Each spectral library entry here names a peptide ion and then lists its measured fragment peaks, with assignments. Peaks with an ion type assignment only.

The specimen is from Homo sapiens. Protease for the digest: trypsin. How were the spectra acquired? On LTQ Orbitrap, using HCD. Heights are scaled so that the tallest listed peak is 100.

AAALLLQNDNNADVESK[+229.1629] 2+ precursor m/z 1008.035
143.081,"32" (b2)
214.119,"100" (b3)
230.170,"42" (cleaved tag)
256.166,"26" (int(AAL))
299.207,"70" (a4)
327.202,"100" (b4)
369.250,"51" (int(AALL))
376.276,"53" (y1)
412.291,"43" (a5)
440.288,"73" (b5)
463.308,"94" (y2)
592.350,"75" (y3)
691.417,"50" (y4)
806.446,"48" (y5)
877.482,"41" (y6)
991.520,"37" (y7)
Probability: 0.99

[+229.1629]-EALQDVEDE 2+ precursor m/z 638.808
101.071,"7" (immonium Q)
102.055,"7" (immonium E)
148.060,"20" (y1)
230.171,"8" (cleaved tag)
244.093,"13" (int(QD))
245.077,"15" (y2-H2O)
263.088,"28" (y2)
359.214,"8" (b1)
430.250,"17" (b2)
543.335,"39" (b3)
671.394,"23" (b4)
786.419,"100" (b5)
857.496,"6" (a6)
885.490,"19" (b6)
1014.533,"7" (b7)
Probability: 0.99